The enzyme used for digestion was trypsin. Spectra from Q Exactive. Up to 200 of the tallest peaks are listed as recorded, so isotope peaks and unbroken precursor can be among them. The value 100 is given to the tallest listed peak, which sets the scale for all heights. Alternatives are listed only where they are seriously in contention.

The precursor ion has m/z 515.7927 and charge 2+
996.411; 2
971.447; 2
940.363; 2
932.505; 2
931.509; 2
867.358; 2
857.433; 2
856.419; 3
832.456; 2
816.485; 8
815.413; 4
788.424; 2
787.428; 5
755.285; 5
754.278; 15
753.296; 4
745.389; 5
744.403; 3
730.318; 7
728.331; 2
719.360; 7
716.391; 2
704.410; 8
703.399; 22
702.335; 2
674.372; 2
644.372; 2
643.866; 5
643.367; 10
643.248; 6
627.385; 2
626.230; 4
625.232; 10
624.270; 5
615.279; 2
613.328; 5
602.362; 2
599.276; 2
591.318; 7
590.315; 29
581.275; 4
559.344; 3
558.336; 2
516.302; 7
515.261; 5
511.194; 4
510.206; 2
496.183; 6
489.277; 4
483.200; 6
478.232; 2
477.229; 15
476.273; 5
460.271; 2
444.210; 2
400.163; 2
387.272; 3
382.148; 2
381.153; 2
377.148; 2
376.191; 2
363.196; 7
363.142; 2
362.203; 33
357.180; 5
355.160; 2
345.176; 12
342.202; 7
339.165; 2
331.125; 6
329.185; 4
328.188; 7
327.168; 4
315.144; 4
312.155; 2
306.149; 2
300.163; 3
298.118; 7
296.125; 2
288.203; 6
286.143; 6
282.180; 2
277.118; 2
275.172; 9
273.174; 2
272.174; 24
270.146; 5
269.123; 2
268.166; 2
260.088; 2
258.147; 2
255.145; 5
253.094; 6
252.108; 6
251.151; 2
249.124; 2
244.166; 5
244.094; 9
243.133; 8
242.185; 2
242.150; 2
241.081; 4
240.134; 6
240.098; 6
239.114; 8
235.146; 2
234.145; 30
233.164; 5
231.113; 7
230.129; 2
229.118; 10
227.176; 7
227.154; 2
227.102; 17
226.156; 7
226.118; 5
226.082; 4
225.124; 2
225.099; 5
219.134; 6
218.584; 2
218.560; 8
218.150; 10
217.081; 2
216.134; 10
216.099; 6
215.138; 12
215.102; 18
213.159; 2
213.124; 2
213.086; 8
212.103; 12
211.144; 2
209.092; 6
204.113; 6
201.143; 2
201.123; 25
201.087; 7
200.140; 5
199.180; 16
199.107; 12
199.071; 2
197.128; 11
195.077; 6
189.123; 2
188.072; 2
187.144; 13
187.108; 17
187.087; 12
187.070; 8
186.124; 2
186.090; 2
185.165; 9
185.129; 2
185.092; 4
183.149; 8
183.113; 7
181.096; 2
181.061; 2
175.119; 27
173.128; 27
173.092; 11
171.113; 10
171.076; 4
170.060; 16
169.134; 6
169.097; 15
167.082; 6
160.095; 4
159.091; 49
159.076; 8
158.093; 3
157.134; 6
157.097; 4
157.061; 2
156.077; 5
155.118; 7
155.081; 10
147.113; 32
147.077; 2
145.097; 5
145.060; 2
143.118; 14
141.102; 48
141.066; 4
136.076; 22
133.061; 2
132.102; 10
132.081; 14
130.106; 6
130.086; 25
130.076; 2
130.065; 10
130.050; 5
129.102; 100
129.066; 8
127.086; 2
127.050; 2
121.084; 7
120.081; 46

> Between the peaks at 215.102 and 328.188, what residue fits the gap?
With a residue mass of 113.084, leucine or isoleucine (L/I) matches the gap of 113.086.

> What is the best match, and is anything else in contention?
#1 VDIIIDSGAK (very high)

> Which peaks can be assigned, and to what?
147.113 = y(1), 218.150 = y(2), 275.172 = y(3), 362.203 = y(4), 477.229 = y(5), 590.315 = y(6), 703.399 = y(7), 816.485 = y(8), 931.509 = y(9), 215.102 = b(2), 328.188 = b(3), 129.102 = y(1)-H2O, 130.086 = y(1)-NH3, 200.140 = y(2)-H2O, 201.123 = y(2)-NH3, 258.147 = y(3)-NH3, 345.176 = y(4)-NH3, 187.108 = a(2), 216.099 = int. SGA, 260.088 = int. DSG, 331.125 = int. DSGA, 342.202 = int. DII, 201.143 = y(2)-H2O isotope, 478.232 = y(5) isotope, 591.318 = y(6) isotope, 932.505 = y(9) isotope

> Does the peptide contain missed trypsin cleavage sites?
There are none.